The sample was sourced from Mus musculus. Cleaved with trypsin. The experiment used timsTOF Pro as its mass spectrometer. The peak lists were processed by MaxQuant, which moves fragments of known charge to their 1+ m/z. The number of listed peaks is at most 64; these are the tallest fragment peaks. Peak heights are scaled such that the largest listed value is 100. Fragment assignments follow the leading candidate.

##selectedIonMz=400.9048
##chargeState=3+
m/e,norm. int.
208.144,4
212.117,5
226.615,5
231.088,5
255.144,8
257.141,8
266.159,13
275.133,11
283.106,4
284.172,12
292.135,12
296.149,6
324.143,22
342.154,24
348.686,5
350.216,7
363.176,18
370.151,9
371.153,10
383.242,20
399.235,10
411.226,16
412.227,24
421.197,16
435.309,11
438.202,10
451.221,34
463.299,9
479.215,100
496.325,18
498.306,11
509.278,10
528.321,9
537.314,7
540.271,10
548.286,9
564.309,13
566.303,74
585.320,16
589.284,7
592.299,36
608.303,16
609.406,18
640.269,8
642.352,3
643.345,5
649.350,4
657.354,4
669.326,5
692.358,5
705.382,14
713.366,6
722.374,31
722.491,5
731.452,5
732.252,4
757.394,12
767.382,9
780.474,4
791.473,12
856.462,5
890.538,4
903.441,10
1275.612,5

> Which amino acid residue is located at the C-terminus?
Lysine [K].

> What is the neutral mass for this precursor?
1199.693 Da [(m/z − 1.00728) × 3].

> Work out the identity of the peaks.
284.172 → y2 +HK
383.242 → y3 +V
496.325 → y4 +L
609.406 → y5 +I
722.491 → y6 +I
342.154 → b3 +HGF
479.215 → b4 +H
592.299 → b5 +I
705.382 → b6 +I
266.159 → y2-H2O
324.143 → b3-H2O
451.221 → a4
350.216 → internal-LVH
463.299 → internal-ILVH

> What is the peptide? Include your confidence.
HGFHIILVHK - 99%

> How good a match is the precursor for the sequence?
The m/z should be 400.9049 in theory, so the error is -0.1 ppm.

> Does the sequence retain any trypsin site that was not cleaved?
Count: 0.

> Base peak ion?
The ion b4 accounts for m/z 479.215: the first 4 residues (HGFH), charge 1+.

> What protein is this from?
Meiosis regulator and mRNA stability factor 1 (Marf1, Q8BJ34), residues 465 to 474.